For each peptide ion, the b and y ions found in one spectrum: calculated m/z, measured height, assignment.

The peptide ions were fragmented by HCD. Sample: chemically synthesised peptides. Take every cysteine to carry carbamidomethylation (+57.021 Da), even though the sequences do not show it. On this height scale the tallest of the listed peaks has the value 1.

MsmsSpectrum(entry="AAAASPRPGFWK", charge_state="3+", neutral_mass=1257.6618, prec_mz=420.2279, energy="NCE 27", peak_mz=np.array([143.081, 147.113, 214.119, 285.156, 333.192, 444.248, 480.261, 487.764, 523.283, 537.282, 558.801, 594.320, 634.335, 790.436, 887.489, 974.521, 1045.558]), I=np.array([0.39, 0.12, 0.07, 0.01, 0.06, 0.14, 0.01, 0.28, 0.35, 0.01, 1.00, 0.30, 0.04, 0.01, 0.10, 0.07, 0.03]), assignment=["b(2)", "y(1)", "b(3)", "b(4)", "y(2)", "y(7)++", "y(3)", "y(8)++", "y(9)++", "y(4)", "y(10)++", "y(11)++", "y(5)", "y(6)", "y(7)", "y(8)", "y(9)"])

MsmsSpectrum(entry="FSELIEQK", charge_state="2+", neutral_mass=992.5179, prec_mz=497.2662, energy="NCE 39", peak_mz=np.array([147.113, 235.108, 259.153, 275.171, 364.150, 404.214, 477.234, 517.298, 590.318, 630.382, 759.425, 846.457]), I=np.array([0.50, 0.55, 0.12, 1.00, 0.24, 0.76, 0.07, 0.72, 0.01, 0.48, 0.28, 0.46]), assignment=["y(1)", "b(2)", "y(4)++", "y(2)", "b(3)", "y(3)", "b(4)", "y(4)", "b(5)", "y(5)", "y(6)", "y(7)"])

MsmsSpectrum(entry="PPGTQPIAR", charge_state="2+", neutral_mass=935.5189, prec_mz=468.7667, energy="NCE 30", peak_mz=np.array([175.119, 195.113, 246.156, 252.134, 353.182, 420.240, 456.293, 481.241, 584.352, 685.399, 691.377, 742.421, 762.414, 839.473]), I=np.array([0.07, 0.03, 0.01, 0.01, 0.01, 1.00, 0.14, 0.03, 0.04, 0.03, 0.01, 0.16, 0.01, 0.33]), assignment=["y(1)", "b(2)", "y(2)", "b(3)", "b(4)", "y(8)++", "y(4)", "b(5)", "y(5)", "y(6)", "b(7)", "y(7)", "b(8)", "y(8)"])

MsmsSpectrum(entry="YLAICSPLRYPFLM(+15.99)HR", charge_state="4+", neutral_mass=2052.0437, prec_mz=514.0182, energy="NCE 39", peak_mz=np.array([175.119, 277.155, 312.178, 348.192, 449.245, 459.213, 461.276, 568.295, 572.297, 624.837, 673.364, 716.880, 796.895, 816.419, 853.437, 888.955, 979.482]), I=np.array([1.00, 0.57, 0.26, 0.15, 0.06, 0.10, 0.10, 0.08, 0.16, 0.09, 0.58, 0.61, 0.95, 0.18, 0.14, 0.08, 0.07]), assignment=["y(1)", "b(2)", "y(2)", "b(3)", "y(10)+++", "y(3)", "b(4)", "y(8)++", "y(4)", "y(9)++", "y(10)++", "y(11)++", "y(12)++", "y(6)", "y(13)++", "y(14)++", "y(7)"])

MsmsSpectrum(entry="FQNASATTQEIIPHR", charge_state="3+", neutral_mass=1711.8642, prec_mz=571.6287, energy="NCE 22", peak_mz=np.array([175.119, 205.119, 261.661, 276.134, 318.203, 390.177, 409.231, 461.214, 522.315, 547.801, 583.320, 626.836, 635.399, 662.354, 719.376, 783.405, 892.500, 1078.480, 1094.595, 1191.564]), I=np.array([0.03, 0.07, 0.04, 0.47, 0.02, 0.03, 0.70, 0.04, 0.20, 0.06, 0.04, 0.27, 0.19, 0.17, 1.00, 0.08, 0.08, 0.12, 0.04, 0.03]), assignment=["y(1)", "y(3)++", "y(4)++", "b(2)", "y(5)++", "b(3)", "y(3)", "b(4)", "y(4)", "y(9)++", "y(10)++", "y(11)++", "y(5)", "y(12)++", "y(13)++", "y(14)++", "y(7)", "b(10)", "y(9)", "b(11)"])

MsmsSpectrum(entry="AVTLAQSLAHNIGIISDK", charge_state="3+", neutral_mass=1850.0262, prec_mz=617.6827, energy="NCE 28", peak_mz=np.array([147.113, 171.113, 272.160, 349.172, 385.245, 462.256, 498.777, 534.296, 590.838, 632.361, 634.354, 698.383, 733.902, 790.444, 840.968, 859.488, 996.547, 1067.584]), I=np.array([0.06, 0.32, 0.17, 0.07, 0.02, 0.05, 0.03, 0.04, 0.04, 0.11, 0.15, 0.14, 0.60, 0.28, 1.00, 0.06, 0.07, 0.04]), assignment=["y(1)", "b(2)", "b(3)", "y(3)", "b(4)", "y(4)", "y(9)++", "y(10)++", "y(11)++", "y(6)", "y(12)++", "y(13)++", "y(14)++", "y(15)++", "y(16)++", "y(8)", "y(9)", "y(10)"])

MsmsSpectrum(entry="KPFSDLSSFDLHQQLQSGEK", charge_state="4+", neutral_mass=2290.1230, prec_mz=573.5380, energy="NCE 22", peak_mz=np.array([147.113, 226.155, 288.145, 333.177, 344.687, 373.223, 388.203, 420.209, 431.719, 459.238, 460.255, 477.241, 506.251, 527.767, 535.262, 544.267, 548.267, 562.767, 572.957, 575.282, 584.309, 641.823, 661.352, 688.366, 715.357, 758.873, 775.398, 802.389, 815.897, 862.430, 872.439, 917.469]), I=np.array([0.02, 0.02, 0.02, 0.01, 0.06, 0.02, 0.21, 0.07, 0.01, 0.02, 0.01, 0.18, 0.29, 0.07, 0.25, 0.02, 0.09, 0.04, 0.03, 0.72, 0.21, 0.51, 0.03, 0.58, 0.77, 1.00, 0.18, 0.50, 0.05, 0.07, 0.02, 0.02]), assignment=["y(1)", "b(2)", "b(5)++", "y(3)", "b(6)++", "b(3)", "b(7)++", "y(4)", "b(8)++", "y(8)++", "b(4)", "y(12)+++", "y(13)+++", "y(9)++", "y(14)+++", "b(14)+++", "y(5)", "b(10)++", "y(15)+++", "b(5)", "y(10)++", "y(11)++", "y(6)", "b(6)", "y(12)++", "y(13)++", "b(7)", "y(14)++", "b(14)++", "b(8)", "b(15)++", "y(8)"])

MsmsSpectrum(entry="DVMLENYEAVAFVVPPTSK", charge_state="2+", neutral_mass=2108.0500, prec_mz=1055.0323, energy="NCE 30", peak_mz=np.array([215.103, 346.143, 432.245, 459.227, 529.298, 588.270, 628.366, 865.376, 874.503, 945.540, 1244.688]), I=np.array([0.09, 0.11, 0.04, 0.03, 1.00, 0.04, 0.10, 0.03, 0.09, 0.04, 0.03]), assignment=["b(2)", "b(3)", "y(4)", "b(4)", "y(5)", "b(5)", "y(6)", "b(7)", "y(8)", "y(9)", "y(12)"])

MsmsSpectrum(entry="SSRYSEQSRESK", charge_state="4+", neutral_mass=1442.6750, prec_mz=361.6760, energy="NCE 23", peak_mz=np.array([147.113, 234.145, 331.172, 367.693, 423.878, 432.215, 452.888, 475.731, 494.236, 606.321]), I=np.array([0.04, 0.06, 0.03, 0.12, 0.21, 0.06, 1.00, 0.09, 0.06, 0.04]), assignment=["y(1)", "y(2)", "b(3)", "y(6)++", "y(10)+++", "y(7)++", "y(11)+++", "y(8)++", "b(4)", "y(5)"])

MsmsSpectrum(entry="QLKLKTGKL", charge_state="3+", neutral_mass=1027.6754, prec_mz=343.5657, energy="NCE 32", peak_mz=np.array([132.102, 260.197, 317.218, 330.226, 385.250, 394.274, 418.266, 449.298, 483.329, 546.361, 659.445]), I=np.array([0.71, 0.59, 0.70, 0.20, 0.18, 0.18, 1.00, 0.51, 0.14, 0.60, 0.32]), assignment=["y(1)", "y(2)", "y(3)", "y(6)++", "b(7)++", "y(7)++", "y(4)", "b(8)++", "b(4)", "y(5)", "y(6)"])

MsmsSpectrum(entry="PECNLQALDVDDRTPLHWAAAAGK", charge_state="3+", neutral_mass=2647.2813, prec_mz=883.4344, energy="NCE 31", peak_mz=np.array([147.113, 204.134, 227.103, 275.171, 346.208, 387.133, 417.246, 488.283, 501.176, 614.260, 639.857, 674.362, 697.370, 804.418, 811.421, 861.932, 918.474, 953.992, 987.971, 1018.021, 1074.563, 1131.585, 1211.600, 1276.122]), I=np.array([0.22, 0.35, 1.00, 0.35, 0.22, 0.38, 0.23, 0.30, 0.35, 0.23, 0.19, 0.25, 0.62, 0.46, 0.28, 0.44, 0.41, 0.76, 0.22, 0.72, 0.42, 0.39, 0.65, 0.32]), assignment=["y(1)", "y(2)", "b(2)", "y(3)", "y(4)", "b(3)", "y(5)", "y(6)", "b(4)", "b(5)", "y(12)++", "y(7)", "y(13)++", "y(15)++", "y(8)", "y(16)++", "y(17)++", "y(18)++", "b(17)++", "y(19)++", "y(20)++", "y(21)++", "y(22)++", "y(23)++"])

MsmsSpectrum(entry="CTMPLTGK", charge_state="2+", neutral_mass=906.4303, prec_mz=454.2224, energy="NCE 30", peak_mz=np.array([147.113, 204.134, 258.163, 262.086, 305.182, 323.683, 393.126, 418.266, 515.319, 646.359, 747.407]), I=np.array([0.10, 0.20, 0.08, 0.36, 0.44, 0.02, 0.08, 0.10, 1.00, 0.60, 0.17]), assignment=["y(1)", "y(2)", "y(5)++", "b(2)", "y(3)", "y(6)++", "b(3)", "y(4)", "y(5)", "y(6)", "y(7)"])